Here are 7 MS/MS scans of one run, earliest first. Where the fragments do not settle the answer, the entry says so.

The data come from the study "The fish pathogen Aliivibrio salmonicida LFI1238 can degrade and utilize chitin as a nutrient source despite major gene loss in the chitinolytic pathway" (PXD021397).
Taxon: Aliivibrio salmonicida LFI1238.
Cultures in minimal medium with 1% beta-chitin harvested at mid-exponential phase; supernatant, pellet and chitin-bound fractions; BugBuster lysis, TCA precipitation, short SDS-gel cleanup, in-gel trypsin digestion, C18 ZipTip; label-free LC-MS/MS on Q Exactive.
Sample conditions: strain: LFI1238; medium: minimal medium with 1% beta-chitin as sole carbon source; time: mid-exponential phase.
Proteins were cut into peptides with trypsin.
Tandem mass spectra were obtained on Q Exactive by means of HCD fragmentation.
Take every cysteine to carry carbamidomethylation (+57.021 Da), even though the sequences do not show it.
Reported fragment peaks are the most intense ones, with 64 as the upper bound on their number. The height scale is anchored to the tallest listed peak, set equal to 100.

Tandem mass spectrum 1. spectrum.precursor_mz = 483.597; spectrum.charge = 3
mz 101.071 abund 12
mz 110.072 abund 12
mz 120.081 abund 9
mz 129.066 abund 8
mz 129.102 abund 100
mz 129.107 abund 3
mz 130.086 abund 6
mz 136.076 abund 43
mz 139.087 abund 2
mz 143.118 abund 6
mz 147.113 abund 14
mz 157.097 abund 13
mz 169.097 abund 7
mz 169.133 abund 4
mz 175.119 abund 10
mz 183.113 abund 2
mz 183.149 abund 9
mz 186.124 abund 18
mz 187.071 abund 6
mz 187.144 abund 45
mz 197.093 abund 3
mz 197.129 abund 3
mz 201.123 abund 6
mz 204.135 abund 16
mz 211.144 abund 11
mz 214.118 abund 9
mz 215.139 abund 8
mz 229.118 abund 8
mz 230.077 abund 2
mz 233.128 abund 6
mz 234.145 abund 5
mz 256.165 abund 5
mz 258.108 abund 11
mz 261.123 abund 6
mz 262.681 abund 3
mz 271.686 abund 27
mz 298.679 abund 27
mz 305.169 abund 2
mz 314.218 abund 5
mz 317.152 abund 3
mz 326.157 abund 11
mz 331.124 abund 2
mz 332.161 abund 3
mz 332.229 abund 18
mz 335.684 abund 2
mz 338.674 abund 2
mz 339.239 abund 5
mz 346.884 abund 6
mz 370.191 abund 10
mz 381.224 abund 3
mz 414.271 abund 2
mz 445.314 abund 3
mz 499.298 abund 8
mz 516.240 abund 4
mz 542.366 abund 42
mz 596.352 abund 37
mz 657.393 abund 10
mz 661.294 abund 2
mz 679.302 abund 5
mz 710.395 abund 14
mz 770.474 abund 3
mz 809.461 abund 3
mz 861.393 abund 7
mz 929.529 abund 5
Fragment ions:
m/z 147.113: y1 +K
m/z 204.135: y2 +G
m/z 332.229: y3 +K
m/z 445.314: y4 +I
m/z 542.366: y5 +P
m/z 271.686: y5^2
m/z 657.393: y6 +D
m/z 770.474: y7 +L
m/z 186.124: b2 +GK
m/z 516.240: b5 +NN(deam)T
m/z 679.302: b6 +Y
m/z 129.102: y1-H2O
m/z 130.086: y1-NH3
m/z 314.218: y3-H2O
m/z 169.097: b2-NH3
m/z 661.294: b6-H2O
m/z 331.124: internal NN(deam)T
m/z 339.239: internal PIK
m/z 136.076: Y immonium
Possible sequences:
1) GKNN(deam)TYLDPIKGK (55%)
2) GKN(deam)NTYLDPIKGK (45%)
Same sequence; the site is what is uncertain.
Observed mass: 1447.769 Da

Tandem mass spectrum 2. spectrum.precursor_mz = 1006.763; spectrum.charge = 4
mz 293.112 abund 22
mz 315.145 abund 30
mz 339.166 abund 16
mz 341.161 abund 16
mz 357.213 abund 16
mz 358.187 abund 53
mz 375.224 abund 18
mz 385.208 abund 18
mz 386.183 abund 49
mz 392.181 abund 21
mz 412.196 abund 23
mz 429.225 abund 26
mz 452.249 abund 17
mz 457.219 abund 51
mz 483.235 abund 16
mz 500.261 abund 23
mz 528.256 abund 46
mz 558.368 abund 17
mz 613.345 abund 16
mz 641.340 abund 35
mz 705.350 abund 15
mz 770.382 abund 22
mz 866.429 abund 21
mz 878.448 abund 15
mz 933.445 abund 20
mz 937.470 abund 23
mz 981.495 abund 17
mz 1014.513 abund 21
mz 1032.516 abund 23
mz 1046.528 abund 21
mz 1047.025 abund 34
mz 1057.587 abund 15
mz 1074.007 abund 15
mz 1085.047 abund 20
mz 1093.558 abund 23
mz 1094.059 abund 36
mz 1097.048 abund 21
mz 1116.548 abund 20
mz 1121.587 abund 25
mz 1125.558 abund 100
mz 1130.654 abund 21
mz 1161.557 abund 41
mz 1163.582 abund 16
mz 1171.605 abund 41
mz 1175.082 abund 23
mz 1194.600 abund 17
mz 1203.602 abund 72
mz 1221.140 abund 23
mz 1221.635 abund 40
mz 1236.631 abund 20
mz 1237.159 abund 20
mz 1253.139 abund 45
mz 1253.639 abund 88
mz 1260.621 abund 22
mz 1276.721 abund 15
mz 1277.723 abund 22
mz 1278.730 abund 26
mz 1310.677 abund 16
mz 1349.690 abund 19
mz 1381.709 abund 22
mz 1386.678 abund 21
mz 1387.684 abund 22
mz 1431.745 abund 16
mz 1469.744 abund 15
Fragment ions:
m/z 375.224: y3 +DIK
m/z 866.429: y7
m/z 937.470: y8 +A
m/z 1121.587: y10 +AL
m/z 1349.690: y12 +ID
m/z 1046.528: y19^2
m/z 1097.048: y20^2 +T
m/z 1125.558: y21^2 +G
m/z 1175.082: y22^2 +V
m/z 1203.602: y23^2 +G
m/z 1253.139: y24^2 +V
m/z 1381.709: y27^2 +GSI
m/z 386.183: b4
m/z 457.219: b5 +A
m/z 528.256: b6 +A
m/z 641.340: b7 +L
m/z 770.382: b8 +E
m/z 933.445: b9 +Y
m/z 1032.516: b10 +V
m/z 1161.557: b11 +E
m/z 1260.621: b12 +V
m/z 357.213: y3-H2O
m/z 1057.587: y10-CH4SO
m/z 1093.558: y21-CH4SO^2
m/z 1116.548: y21-H2O^2
m/z 1171.605: y23-CH4SO^2
m/z 1194.600: y23-H2O^2
m/z 1221.140: y24-CH4SO^2
m/z 1014.513: b10-H2O
m/z 1386.678: b14-H2O
m/z 358.187: a4
m/z 429.225: a5
m/z 500.261: a6
m/z 613.345: a7
m/z 293.112: internal EY
m/z 315.145: internal AGW
m/z 385.208: internal AALE
m/z 392.181: internal EYV
m/z 1047.025: y19^2 13C
m/z 1094.059: y21-CH4SO^2 13C
m/z 1221.635: y24-CH4SO^2 13C
m/z 1253.639: y24^2 13C
m/z 1387.684: b14-H2O 13C
Possible sequences:
1) AAGWAALEYVEVGSIVGVGTGSTVNHFIDALATM(ox)KDDIK isolated at M+2 (99%)
Molecular formula: C179H281N45O58S
Observed mass: 4023.023 Da (M+2 peak)

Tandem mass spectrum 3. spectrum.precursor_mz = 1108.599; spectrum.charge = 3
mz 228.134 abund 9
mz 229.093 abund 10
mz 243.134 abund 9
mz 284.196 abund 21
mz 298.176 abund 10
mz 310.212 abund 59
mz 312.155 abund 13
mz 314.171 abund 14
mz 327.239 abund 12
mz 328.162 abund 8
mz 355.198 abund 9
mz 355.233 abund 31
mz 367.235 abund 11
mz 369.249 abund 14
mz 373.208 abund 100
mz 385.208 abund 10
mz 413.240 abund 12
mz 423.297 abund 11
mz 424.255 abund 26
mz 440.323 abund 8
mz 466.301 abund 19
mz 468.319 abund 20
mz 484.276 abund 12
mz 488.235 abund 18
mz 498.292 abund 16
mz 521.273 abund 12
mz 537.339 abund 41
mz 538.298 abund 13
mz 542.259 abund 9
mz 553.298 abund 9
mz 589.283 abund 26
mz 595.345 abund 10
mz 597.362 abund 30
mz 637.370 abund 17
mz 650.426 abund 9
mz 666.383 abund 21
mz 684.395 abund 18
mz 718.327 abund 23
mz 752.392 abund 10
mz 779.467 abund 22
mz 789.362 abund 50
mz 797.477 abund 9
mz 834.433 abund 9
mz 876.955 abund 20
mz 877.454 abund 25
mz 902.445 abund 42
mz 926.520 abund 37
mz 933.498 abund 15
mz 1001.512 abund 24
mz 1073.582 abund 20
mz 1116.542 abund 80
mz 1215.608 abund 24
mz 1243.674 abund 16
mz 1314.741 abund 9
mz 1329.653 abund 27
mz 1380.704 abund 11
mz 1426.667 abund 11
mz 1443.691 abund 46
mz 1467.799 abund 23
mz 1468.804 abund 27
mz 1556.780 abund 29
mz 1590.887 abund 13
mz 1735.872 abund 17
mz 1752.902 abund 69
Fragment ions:
m/z 373.208: y3 +PEK
m/z 488.235: y4 +D
m/z 589.283: y5 +T
m/z 718.327: y6 +E
m/z 789.362: y7 +A
m/z 902.445: y8 +I
m/z 1001.512: y9 +V
m/z 1116.542: y10 +D
m/z 1215.608: y11 +V
m/z 1329.653: y12 +N
m/z 1443.691: y13 +N
m/z 1556.780: y14 +I
m/z 1752.902: y16 +PV
m/z 876.955: y16^2
m/z 933.498: y17^2 +L
m/z 284.196: b3 +LAV
m/z 355.233: b4 +A
m/z 468.319: b5 +L
m/z 597.362: b6 +E
m/z 684.395: b7 +S
m/z 797.477: b8 +I
m/z 926.520: b9 +E
m/z 1073.582: b10 +F
m/z 355.198: y3-H2O
m/z 1426.667: y13-NH3
m/z 1735.872: y16-NH3
m/z 666.383: b7-H2O
m/z 779.467: b8-H2O
m/z 327.239: a4
m/z 440.323: a5
m/z 228.134: internal IN
m/z 229.093: internal NN
m/z 243.134: internal LE
m/z 298.176: internal TPV
m/z 310.212: internal PVL
m/z 314.171: internal ALE
m/z 328.162: internal NNV
m/z 385.208: internal STPV
m/z 413.240: internal VALE
m/z 423.297: internal LPVI
m/z 424.255: internal PVIN
m/z 538.298: internal PVINN
m/z 637.370: internal PVINNV
m/z 877.454: y16^2 13C
Possible sequences:
1) LAVALESIEFSTPVLPVINNVDVIAETDPEK isolated at M+1 (99%)
Molecular formula: C150H244N34O50
Observed mass: 3322.775 Da (M+1 peak)

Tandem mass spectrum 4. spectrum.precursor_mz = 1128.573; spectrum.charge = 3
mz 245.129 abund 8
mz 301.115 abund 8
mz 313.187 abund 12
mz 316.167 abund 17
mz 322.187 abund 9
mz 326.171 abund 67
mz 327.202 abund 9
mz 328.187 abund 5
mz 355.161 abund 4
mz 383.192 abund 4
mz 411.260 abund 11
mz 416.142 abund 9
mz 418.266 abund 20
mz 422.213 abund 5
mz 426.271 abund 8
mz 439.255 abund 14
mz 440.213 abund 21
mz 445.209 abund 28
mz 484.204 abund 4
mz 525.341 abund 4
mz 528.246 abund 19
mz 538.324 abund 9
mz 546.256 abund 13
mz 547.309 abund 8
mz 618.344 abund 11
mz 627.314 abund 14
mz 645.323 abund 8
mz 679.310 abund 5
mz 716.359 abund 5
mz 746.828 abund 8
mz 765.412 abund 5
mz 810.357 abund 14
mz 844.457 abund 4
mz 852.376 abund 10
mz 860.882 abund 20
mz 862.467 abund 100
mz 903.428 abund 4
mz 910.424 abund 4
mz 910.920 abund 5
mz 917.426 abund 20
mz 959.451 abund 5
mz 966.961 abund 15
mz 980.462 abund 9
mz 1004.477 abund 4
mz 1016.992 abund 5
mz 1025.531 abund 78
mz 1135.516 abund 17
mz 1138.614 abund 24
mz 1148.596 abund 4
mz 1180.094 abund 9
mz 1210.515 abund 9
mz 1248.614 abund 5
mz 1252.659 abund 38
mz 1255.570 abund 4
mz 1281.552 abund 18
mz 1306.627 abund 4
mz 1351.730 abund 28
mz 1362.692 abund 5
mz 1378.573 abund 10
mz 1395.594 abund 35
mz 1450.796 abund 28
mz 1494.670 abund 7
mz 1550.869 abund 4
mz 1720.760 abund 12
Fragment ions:
m/z 418.266: y4
m/z 547.309: y5 +E
m/z 618.344: y6 +A
m/z 765.412: y7 +F
m/z 862.467: y8 +P
m/z 1025.531: y9 +Y
m/z 1138.614: y10 +L
m/z 1252.659: y11 +N
m/z 1351.730: y12 +V
m/z 1450.796: y13 +V
m/z 301.115: b3 +GQD
m/z 416.142: b4 +D
m/z 1281.552: b12
m/z 1395.594: b13 +N
m/z 746.828: b14^2 +P
m/z 1720.760: b16 +ID
m/z 860.882: b16^2
m/z 917.426: b17^2 +I
m/z 966.961: b18^2 +V
m/z 844.457: y8-H2O
m/z 1378.573: b13-NH3
m/z 852.376: b16-NH3^2
m/z 245.129: internal PF
m/z 313.187: internal VVN
m/z 316.167: internal PFA
m/z 326.171: internal PID
m/z 327.202: internal VNL
m/z 328.187: internal DIV
m/z 422.213: internal HGIN
m/z 426.271: internal VVNL
m/z 439.255: internal PIDI
m/z 440.213: internal NPID
m/z 445.209: internal PFAE
m/z 538.324: internal PIDIV
m/z 546.256: internal PFAET
m/z 645.323: internal PFAETV
Possible sequences:
1) GQDDGIMEQHGINPIDIVVVNLYPFAETVAK isolated at M+1 (99%)
Molecular formula: C151H236N38O48S
Observed mass: 3382.697 Da (M+1 peak)

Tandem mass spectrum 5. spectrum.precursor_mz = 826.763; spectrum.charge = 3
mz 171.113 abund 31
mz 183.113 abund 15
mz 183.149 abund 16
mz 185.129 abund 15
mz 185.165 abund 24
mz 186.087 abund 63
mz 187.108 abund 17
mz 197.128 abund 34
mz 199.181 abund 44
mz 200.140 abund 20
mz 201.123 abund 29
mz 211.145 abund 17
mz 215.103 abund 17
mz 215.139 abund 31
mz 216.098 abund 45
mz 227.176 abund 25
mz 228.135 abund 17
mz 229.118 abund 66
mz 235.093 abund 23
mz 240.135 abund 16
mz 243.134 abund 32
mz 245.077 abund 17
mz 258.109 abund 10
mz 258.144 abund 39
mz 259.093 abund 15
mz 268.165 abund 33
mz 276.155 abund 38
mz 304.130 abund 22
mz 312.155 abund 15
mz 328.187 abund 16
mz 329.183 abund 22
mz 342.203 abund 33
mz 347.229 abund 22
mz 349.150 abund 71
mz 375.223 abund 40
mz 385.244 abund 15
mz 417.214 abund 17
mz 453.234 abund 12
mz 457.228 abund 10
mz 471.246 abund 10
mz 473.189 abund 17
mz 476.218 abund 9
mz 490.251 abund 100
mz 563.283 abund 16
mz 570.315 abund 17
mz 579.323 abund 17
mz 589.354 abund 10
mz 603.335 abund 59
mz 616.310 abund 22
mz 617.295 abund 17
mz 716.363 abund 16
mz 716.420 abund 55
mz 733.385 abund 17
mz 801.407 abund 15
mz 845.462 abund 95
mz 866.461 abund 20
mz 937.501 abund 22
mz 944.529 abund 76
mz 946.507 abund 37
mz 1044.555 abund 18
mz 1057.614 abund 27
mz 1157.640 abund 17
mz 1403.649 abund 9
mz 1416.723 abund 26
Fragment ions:
m/z 276.155: y2 +EK
m/z 375.223: y3 +V
m/z 490.251: y4 +D
m/z 603.335: y5 +L
m/z 716.420: y6 +I
m/z 845.462: y7 +E
m/z 944.529: y8 +V
m/z 1057.614: y9 +L
m/z 186.087: b2 +AN
m/z 349.150: b3 +Y
m/z 563.283: b5 +LT
m/z 733.385: b7 +AV
m/z 258.144: y2-H2O
m/z 616.310: b6-H2O
m/z 617.295: b6-NH3
m/z 716.363: b7-NH3
m/z 171.113: internal AV
m/z 183.113: internal VT-H2O
m/z 187.108: internal DV-CO
m/z 197.128: internal LT-H2O
m/z 199.181: internal IL-CO
m/z 200.140: internal NI-CO
m/z 201.123: internal VT
m/z 215.103: internal DV
m/z 215.139: internal LT
m/z 216.098: internal TN
m/z 227.176: internal IL
m/z 228.135: internal NI
m/z 229.118: internal ID
m/z 243.134: internal EL
m/z 245.077: internal DE
m/z 328.187: internal LDV
m/z 329.183: internal TNI
m/z 342.203: internal ELV
m/z 385.244: internal LTAV
m/z 457.228: internal DELV
m/z 471.246: internal ELVE
m/z 473.189: internal IDDE
Possible sequences:
1) ANYLTAVTNIDDELVEILDVEK isolated at M+1 (98%)
Molecular formula: C109H177N25O40
Observed mass: 2477.267 Da (M+1 peak)

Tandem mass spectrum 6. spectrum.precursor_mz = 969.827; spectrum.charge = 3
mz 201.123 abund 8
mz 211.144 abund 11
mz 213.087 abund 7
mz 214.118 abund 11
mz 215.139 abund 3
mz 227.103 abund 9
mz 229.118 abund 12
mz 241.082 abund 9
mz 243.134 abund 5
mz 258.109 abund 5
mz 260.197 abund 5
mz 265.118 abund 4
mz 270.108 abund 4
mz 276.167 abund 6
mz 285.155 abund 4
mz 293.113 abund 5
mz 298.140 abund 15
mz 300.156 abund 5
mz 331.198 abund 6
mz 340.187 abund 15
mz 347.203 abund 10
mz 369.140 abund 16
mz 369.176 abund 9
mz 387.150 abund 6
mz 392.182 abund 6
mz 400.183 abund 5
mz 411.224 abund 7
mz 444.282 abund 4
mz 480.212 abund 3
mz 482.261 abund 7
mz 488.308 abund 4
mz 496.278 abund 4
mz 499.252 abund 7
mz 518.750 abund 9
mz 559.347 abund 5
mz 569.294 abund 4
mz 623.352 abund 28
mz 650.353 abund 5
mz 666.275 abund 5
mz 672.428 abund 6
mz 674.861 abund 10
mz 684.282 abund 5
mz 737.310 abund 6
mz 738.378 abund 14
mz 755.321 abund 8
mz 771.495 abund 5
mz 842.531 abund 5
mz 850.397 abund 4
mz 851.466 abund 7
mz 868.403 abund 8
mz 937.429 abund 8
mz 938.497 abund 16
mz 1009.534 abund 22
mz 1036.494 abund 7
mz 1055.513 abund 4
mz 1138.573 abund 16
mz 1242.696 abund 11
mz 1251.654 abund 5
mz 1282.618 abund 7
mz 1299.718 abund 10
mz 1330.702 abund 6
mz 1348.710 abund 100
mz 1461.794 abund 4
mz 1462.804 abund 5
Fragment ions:
m/z 276.167: y2 +TR
m/z 347.203: y3 +A
m/z 623.352: y5 +YL
m/z 738.378: y6 +D
m/z 851.466: y7 +I
m/z 938.497: y8 +S
m/z 1009.534: y9 +A
m/z 1138.573: y10 +E
m/z 1251.654: y11 +L
m/z 1348.710: y12 +P
m/z 674.861: y12^2
m/z 1461.794: y13 +I
m/z 387.150: b3 +EEQ
m/z 684.282: b6 +PEA
m/z 755.321: b7 +A
m/z 868.403: b8 +L
m/z 1282.618: b12
m/z 1330.702: y12-H2O
m/z 241.082: b2-H2O
m/z 369.140: b3-H2O
m/z 666.275: b6-H2O
m/z 737.310: b7-H2O
m/z 850.397: b8-H2O
m/z 937.429: b9-H2O
m/z 1036.494: b10-H2O
m/z 201.123: internal LS
m/z 211.144: internal IP
m/z 215.139: internal LE-CO
m/z 227.103: internal PE
m/z 229.118: internal VE
m/z 243.134: internal LE
m/z 258.109: internal EQ
m/z 265.118: internal EY-CO
m/z 293.113: internal EY
m/z 298.140: internal PEA
m/z 340.187: internal PLE
m/z 369.176: internal PEAA
m/z 392.182: internal VEY
m/z 411.224: internal PLEA
m/z 482.261: internal PEAAL
m/z 569.294: internal PEAALS
m/z 1462.804: y13 13C
Possible sequences:
1) EEQPEAALSVVEYIPLEASIDYLATR isolated at M+1 (99%)
Molecular formula: C130H204N30O45
Observed mass: 2906.459 Da (M+1 peak)

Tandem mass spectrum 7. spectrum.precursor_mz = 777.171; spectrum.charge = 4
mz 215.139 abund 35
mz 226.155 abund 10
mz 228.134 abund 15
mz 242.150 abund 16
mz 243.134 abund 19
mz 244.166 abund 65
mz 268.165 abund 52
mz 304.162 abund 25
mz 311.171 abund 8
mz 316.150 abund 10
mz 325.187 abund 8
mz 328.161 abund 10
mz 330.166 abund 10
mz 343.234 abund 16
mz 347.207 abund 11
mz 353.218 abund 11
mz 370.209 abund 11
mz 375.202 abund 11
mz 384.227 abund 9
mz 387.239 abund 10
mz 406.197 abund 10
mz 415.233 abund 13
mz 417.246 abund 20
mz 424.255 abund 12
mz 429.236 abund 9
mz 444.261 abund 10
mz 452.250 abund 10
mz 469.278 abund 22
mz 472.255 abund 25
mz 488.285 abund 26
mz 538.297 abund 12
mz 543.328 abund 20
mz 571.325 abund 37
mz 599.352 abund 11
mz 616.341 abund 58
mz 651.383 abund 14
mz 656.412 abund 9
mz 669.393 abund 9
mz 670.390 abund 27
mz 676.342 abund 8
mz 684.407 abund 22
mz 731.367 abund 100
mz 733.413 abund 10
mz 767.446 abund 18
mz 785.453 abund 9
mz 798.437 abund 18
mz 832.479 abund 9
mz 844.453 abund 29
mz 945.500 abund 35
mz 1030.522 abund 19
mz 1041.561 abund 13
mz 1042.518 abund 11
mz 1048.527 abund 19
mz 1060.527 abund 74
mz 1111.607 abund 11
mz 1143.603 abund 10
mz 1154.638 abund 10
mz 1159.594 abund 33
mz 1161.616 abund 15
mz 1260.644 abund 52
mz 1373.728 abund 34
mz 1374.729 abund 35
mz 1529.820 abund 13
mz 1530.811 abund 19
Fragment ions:
m/z 304.162: y2 +ER
m/z 417.246: y3 +I
m/z 488.285: y4 +A
m/z 616.341: y5 +Q
m/z 731.367: y6 +D
m/z 844.453: y7 +I
m/z 945.500: y8 +T
m/z 1060.527: y9 +D
m/z 1159.594: y10 +V
m/z 1260.644: y11 +T
m/z 1373.728: y12 +L
m/z 1529.820: y14 +GV
m/z 242.150: b3 +GLA
m/z 370.209: b4 +Q
m/z 469.278: b5 +V
m/z 669.393: b7 +SL
m/z 798.437: b8 +E
m/z 1048.527: b10 +YS
m/z 1161.616: b11 +I
m/z 1042.518: y9-H2O
m/z 452.250: b5-NH3
m/z 538.297: b6-H2O
m/z 651.383: b7-H2O
m/z 1030.522: b10-H2O
m/z 1143.603: b11-H2O
m/z 215.139: internal LT
m/z 228.134: internal QV
m/z 243.134: internal LE
m/z 268.165: internal PVA
m/z 316.150: internal TVD
m/z 330.166: internal SLE
m/z 375.202: internal VAFG
m/z 406.197: internal LEY
m/z 415.233: internal PVAF
m/z 429.236: internal VSLE
m/z 472.255: internal PVAFG
m/z 571.325: internal PVAFGV
m/z 670.390: b7 13C
m/z 1374.729: y12 13C
m/z 1530.811: y14 13C
Possible sequences:
1) GLAQVSLEYSIPVAFGVLTVDTIDQAIER isolated at M+1 (99%)
Molecular formula: C140H226N34O45
Observed mass: 3104.655 Da (M+1 peak)